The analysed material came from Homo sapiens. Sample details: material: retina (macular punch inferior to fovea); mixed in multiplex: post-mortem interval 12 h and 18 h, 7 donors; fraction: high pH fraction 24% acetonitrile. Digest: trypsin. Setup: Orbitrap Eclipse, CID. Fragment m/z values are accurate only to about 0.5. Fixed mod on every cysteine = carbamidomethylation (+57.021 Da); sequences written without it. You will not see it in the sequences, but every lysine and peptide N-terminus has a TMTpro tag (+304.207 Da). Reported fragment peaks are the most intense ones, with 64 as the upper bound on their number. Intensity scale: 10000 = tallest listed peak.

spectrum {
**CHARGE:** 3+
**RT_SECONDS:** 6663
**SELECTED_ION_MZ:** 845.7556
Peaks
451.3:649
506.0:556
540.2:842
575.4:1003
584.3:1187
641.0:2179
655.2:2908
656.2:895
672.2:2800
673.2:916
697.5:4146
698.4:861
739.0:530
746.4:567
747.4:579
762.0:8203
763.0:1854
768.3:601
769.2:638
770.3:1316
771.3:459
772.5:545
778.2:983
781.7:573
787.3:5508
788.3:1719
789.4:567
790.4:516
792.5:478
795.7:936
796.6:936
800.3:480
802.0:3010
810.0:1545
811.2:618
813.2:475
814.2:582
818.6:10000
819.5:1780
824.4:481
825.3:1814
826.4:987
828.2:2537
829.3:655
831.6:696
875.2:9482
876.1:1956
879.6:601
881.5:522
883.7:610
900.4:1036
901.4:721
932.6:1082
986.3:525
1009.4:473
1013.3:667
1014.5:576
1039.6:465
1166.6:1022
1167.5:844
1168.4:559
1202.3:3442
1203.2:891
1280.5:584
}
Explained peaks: 575.4 y5 | 672.2 y6 | 787.3 y7 | 900.4 y8 | 825.3 b5 | 1009.4 b7 | 584.3 b9++ | 641.0 b10++ | 697.5 b11++ | 762.0 b12++ | 818.6 b13++ | 875.2 b14++ | 932.6 b15++ | 1166.6 b19++ | 1202.3 b20++ | 655.2 y6-NH3 | 769.2 y7-H2O | 770.3 y7-NH3 | 656.2 y6-NH3 isotope | 673.2 y6 isotope | 771.3 y7-NH3 isotope | 788.3 y7 isotope | 826.4 b5 isotope | 901.4 y8 isotope
Proposed sequence: GYQGDPSSALLELLDPEQNAN (90%)
Modifications: only the fixed ones
Monoisotopic mass: 2534.2461 Da
Mass error: -0.5 ppm
Matched intensity: 65%
Cleavages seen: 12 of 20
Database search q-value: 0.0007
Source protein: Lon protease homolog, mitochondrial (LONP1, P36776)
Observed mass: 2534.245 Da
Specificity: one end was not made by the enzyme
Residues whose order the peaks leave open: G1-D5, P6-S7, S8-A9, E17-N19